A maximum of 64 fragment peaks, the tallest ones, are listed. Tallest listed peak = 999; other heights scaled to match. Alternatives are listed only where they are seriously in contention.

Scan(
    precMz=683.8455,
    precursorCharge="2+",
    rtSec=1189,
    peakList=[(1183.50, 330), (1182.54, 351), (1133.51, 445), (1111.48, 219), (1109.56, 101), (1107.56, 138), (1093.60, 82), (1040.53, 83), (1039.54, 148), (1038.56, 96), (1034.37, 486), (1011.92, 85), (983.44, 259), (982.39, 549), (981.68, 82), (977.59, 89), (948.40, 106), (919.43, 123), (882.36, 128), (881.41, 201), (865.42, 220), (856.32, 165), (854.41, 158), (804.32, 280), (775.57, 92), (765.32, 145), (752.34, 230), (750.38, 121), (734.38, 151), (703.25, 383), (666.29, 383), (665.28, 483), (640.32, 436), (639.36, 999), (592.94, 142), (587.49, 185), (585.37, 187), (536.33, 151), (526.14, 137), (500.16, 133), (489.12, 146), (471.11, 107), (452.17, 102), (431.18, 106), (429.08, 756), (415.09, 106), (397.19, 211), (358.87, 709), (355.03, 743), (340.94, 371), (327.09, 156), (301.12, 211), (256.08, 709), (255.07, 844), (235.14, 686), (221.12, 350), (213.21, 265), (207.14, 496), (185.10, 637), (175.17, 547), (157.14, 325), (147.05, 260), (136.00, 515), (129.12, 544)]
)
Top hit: LAAETELNQSYK (99%)
Modified residues: none
Chemical formula: C59H95N15O22
Error: -0.9 ppm
Backbone bonds with an ion: 8 of 11
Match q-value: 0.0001
Protein: Importin-8-like (ipo8.L, A0A8J0UPV6)
Residues: 20-31
Taxon: Xenopus laevis
Precursor neutral mass: 1365.676 Da
What each peak is: 129.12 -> y1-H2O, 136.00 -> immonium Y, 147.05 -> y1, 157.14 -> a2, 185.10 -> b2, 397.19 -> y3, 639.36 -> y5, 640.32 -> y5 isotope, 734.38 -> y6-H2O, 752.34 -> y6, 881.41 -> y7, 882.36 -> y7 isotope, 982.39 -> y8, 983.44 -> y8 isotope, 1039.54 -> b10-H2O, 1040.53 -> b10-H2O isotope, 1111.48 -> y9, 1182.54 -> y10, 1183.50 -> y10 isotope

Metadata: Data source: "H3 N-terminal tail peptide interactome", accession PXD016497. organism=Xenopus laevis. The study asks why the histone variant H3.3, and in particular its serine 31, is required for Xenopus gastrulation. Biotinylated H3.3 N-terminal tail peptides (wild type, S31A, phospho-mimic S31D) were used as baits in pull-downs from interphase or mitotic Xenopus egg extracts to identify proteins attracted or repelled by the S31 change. Sample details: material: egg extract; extract: biotinylated H3.3 N-terminal tail peptide pull-down, streptavidin beads. Protein cleavage by trypsin. Instrument: Orbitrap Fusion, HCD. The fragment scans are low resolution (about ±0.5 m/z).